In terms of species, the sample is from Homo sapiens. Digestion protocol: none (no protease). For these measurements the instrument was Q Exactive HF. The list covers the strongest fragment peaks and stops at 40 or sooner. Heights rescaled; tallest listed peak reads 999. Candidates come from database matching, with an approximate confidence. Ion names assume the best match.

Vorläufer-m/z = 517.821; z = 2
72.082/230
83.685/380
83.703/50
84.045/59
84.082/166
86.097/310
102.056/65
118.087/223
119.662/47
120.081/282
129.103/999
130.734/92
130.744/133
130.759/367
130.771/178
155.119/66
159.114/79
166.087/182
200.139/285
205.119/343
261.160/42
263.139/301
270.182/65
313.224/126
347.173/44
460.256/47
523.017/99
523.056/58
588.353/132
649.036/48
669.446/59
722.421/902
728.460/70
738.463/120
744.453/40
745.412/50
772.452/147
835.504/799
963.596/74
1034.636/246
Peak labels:
y1 166.087
y6 722.421
y7 835.504
b2 200.139
b3 313.224
b6 669.446
parent 1034.636
immonium K-NH3 84.082
immonium L/I 86.097
immonium F 120.081
Candidate: KALSRLISF 90%
Mods: none | Elemental formula: C48H83N13O12 | Calculated mass: 1033.6284 Da | Bond coverage: 4 of 8